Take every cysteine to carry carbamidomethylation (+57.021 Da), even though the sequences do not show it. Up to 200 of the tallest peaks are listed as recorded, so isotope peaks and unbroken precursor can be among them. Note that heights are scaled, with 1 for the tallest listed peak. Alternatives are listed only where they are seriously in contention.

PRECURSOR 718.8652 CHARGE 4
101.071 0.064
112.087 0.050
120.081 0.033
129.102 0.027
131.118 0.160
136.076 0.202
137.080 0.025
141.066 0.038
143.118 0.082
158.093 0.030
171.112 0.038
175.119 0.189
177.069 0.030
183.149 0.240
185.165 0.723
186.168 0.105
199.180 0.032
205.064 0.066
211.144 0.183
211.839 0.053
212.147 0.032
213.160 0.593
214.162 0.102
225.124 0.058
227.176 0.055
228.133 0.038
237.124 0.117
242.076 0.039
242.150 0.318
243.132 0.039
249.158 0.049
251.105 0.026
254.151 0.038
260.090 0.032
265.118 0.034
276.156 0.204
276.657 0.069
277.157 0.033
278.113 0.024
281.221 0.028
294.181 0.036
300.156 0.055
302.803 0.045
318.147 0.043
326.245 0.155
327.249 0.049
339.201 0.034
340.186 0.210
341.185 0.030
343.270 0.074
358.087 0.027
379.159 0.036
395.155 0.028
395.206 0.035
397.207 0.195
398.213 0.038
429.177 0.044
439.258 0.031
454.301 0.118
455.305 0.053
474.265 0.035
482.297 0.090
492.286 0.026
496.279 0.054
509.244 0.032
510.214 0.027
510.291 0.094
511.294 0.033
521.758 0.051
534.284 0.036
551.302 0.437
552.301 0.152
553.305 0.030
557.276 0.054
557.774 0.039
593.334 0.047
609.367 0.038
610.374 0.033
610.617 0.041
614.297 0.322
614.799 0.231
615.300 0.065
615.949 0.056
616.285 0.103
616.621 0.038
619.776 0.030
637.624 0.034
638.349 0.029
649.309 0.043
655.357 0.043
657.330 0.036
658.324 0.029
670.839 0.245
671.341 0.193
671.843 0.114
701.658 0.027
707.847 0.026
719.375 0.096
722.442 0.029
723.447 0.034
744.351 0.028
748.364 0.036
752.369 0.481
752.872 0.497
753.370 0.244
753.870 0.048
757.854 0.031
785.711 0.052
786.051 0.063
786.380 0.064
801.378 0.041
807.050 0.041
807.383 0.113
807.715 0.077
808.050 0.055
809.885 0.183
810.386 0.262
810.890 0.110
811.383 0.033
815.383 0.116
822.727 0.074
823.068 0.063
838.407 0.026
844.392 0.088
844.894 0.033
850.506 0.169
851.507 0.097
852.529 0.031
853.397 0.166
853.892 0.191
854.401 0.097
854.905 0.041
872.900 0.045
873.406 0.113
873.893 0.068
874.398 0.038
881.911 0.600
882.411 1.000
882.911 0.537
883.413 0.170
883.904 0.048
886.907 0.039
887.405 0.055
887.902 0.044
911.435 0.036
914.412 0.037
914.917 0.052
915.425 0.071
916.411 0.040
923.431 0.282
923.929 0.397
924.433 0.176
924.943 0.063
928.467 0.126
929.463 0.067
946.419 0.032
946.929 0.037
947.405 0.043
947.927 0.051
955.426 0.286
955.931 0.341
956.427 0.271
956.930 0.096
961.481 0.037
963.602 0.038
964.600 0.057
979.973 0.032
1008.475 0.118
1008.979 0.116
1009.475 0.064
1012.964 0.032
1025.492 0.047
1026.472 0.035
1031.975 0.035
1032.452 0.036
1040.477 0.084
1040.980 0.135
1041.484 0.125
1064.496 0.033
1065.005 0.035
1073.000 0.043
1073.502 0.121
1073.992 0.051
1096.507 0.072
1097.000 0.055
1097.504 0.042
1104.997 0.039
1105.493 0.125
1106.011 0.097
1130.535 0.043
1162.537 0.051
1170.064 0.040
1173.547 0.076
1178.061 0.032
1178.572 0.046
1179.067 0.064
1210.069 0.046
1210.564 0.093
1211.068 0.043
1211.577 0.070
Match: VILQPLEGIM[Oxidation]GSDYINANYVDGYRR
Reliability: 99%
PTMs: oxidation on M10
Elemental formula: C127H198N34O40S
Monoisotopic mass: 2871.4225 Da
Error: +3.2 ppm
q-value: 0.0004
Precursor neutral mass: 2871.432 Da
Order not fixed by the main ion series: V1-I2, P5-L6, Y19-D21, G22-R24
Annotated peaks:
imm. Q	101.07
imm. R-NH3	112.09
imm. Y	136.08
imm. Y isotope	137.08
int(GI-CO)	143.12
y1-NH3	158.09
int(GI)	171.11
y1	175.12
int(M[Oxidation]G-CO)	177.07
int(PL-CO)	183.15
a2	185.17
a2 isotope	186.17
int(IL-CO)	199.18
int(M[Oxidation]G)	205.06
int(PL)	211.14
int(PL) isotope	212.15
b2	213.16
b2 isotope	214.16
int(LE-H2O)	225.12
int(IL)	227.18
int(IN)	228.13
int(GSD-H2O)	242.08
int(LQ)	242.15
int(LE)	243.13
int(GSD)	260.09
y4++	276.16
y4++ isotope	276.66
y4++ 2nd isotope	277.16
int(NY)	278.11
int(LEG)	300.16
int(GIM[Oxidation])	318.15
b3	326.25
b3 isotope	327.25
int(LQP)	339.20
int(PLE)	340.19
int(PLEG)	397.21
int(PLEG) isotope	398.21
b4	454.30
b4 isotope	455.31
int(PLEGI)	510.29
int(PLEGI) isotope	511.29
y8++	521.76
y4-NH3	534.28
y4	551.30
y4 isotope	552.30
y4 2nd isotope	553.31
y9++	557.28
y9++ isotope	557.77
y10++	614.30
y10++ isotope	614.80
y10++ 2nd isotope	615.30
y5-NH3	649.31
int(PLEGIM[Oxidation])	657.33
y11++	670.84
y11++ isotope	671.34
y11++ 2nd isotope	671.84
y6-NH3	748.36
y12++	752.37
y12++ isotope	752.87
y12++ 2nd isotope	753.37
y12++ 3rd isotope	753.87
y13-NH3++	801.38
y21+++	807.05
y21+++ isotope	807.38
y21+++ 2nd isotope	807.72
y21+++ 3rd isotope	808.05
y13++	809.89
y13++ isotope	810.39
y13++ 2nd isotope	810.89
y14-H2O++	844.39
y14-H2O++ isotope	844.89
b8	850.51
b8 isotope	851.51
y14++	853.40
y14++ isotope	853.89
y14++ 2nd isotope	854.40
y14++ 3rd isotope	854.91
y15-H2O++	872.90
y15-NH3++	873.41
y15++	881.91
y15++ isotope	882.41
y15++ 2nd isotope	882.91
y15++ 3rd isotope	883.41
y7-NH3	911.44
y16-CH4SO++	923.43
y16-CH4SO++ isotope	923.93
y16-CH4SO++ 2nd isotope	924.43
y16-CH4SO++ 3rd isotope	924.94
y7	928.47
y7 isotope	929.46
y16-H2O++	946.42
y16-H2O++ isotope	946.93
y16++	955.43
y16++ isotope	955.93
y16++ 2nd isotope	956.43
y16++ 3rd isotope	956.93
y18-CH4SO++	1008.48
y18-CH4SO++ isotope	1008.98
y18-CH4SO++ 2nd isotope	1009.48
y8-NH3	1025.49
y18-NH3++	1031.98
y18++	1040.48
y18++ isotope	1040.98
y18++ 2nd isotope	1041.48
y19-CH4SO++	1073.00
y9-NH3	1096.51
y9-NH3 isotope	1097.50
y19++	1105.00
y21++	1210.07
y10-NH3	1210.56
y10-NH3 isotope	1211.58

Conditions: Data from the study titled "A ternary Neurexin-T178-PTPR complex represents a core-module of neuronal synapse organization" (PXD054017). Species listed for the study: Mus musculus and Rattus norvegicus. Digestion was done with trypsin.